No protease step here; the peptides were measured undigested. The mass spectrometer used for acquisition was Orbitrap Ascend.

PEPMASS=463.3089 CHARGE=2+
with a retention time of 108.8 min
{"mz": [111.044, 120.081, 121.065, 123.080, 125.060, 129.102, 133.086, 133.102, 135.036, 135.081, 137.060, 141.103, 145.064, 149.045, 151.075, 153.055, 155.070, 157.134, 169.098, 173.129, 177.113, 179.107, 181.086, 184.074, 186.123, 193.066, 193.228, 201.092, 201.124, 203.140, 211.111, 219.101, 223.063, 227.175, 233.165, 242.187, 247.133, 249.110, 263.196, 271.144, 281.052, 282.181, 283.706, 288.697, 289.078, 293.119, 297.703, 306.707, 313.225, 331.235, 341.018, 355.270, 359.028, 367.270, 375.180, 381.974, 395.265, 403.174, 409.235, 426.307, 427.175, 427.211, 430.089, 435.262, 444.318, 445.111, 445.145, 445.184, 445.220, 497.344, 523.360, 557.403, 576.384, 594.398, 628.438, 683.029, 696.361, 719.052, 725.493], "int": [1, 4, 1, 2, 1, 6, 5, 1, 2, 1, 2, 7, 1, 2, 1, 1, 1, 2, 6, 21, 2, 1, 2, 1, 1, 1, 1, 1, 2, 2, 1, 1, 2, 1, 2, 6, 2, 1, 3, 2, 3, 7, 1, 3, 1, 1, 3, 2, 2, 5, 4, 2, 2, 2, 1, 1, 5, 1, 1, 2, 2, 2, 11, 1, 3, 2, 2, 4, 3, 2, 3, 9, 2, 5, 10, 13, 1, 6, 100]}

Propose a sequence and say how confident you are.
1. SIPAILKAL - 99%

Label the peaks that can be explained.
141.103,internal-PA-28
169.098,internal-PA
173.129,a2
201.124,b2
203.140,y2
227.175,internal-IL
242.187,internal-LK
282.181,internal-IPA
313.225,y3-18
331.235,y3
355.270,internal-ILK
395.265,internal-IPAI
426.307,y4-18
444.318,y4
523.360,internal-PAILK
557.403,y5
594.398,internal-PAILKA
628.438,y6
725.493,y7

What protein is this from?
Pre-mRNA-processing factor 19 (PRPF19, Q9UMS4), residues 70 to 78.

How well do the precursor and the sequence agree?
m/z calculated: 463.3077. Resulting error: +2.6 ppm.